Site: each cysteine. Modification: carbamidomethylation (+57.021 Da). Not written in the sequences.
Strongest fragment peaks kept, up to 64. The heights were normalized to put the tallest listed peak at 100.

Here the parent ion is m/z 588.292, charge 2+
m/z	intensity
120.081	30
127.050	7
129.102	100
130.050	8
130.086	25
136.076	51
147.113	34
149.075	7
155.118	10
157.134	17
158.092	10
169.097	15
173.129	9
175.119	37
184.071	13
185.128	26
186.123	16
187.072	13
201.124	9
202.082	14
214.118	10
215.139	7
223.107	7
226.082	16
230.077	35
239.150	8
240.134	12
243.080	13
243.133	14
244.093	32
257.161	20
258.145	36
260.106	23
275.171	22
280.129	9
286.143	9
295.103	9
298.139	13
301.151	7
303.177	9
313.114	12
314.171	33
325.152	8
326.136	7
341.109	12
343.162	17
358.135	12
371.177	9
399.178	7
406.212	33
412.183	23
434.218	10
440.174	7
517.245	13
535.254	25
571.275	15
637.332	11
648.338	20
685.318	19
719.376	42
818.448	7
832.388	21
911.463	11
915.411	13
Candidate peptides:
  GGENVAIEMQK (very strong, 99%)
PTMs: none; Elemental formula: C48H82N14O18S; Calculated monoisotopic mass: 1174.5652 Da; Share of listed intensity explained: 45%; Bonds covered: 8 of 10; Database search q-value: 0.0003; Taxon: Treponema denticola; Measured neutral mass: 1174.569 Da; Stretches of unproven order: G1-E3
Interpreted peaks: {"129.10": "y1-H2O", "719.38": "y6", "258.15": "y2-NH3", "147.11": "y1", "406.21": "y3", "314.17": "int. AIE", "244.09": "b3", "130.09": "y1-NH3", "535.25": "y4", "275.17": "y2", "257.16": "y2-H2O", "648.34": "y5", "343.16": "int. ENV", "226.08": "b3-H2O", "517.25": "y4-H2O", "341.11": "b4-NH3", "358.14": "b4", "325.15": "int. ENV-H2O", "818.45": "y7", "440.17": "b5-NH3"}

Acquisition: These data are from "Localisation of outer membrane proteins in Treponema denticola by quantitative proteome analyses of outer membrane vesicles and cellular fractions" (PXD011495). Sample species: Treponema denticola ATCC 35405. Sample details: strain: ATCC 35405. Proteins were proteolysed with trypsin. The instrument used was Q Exactive.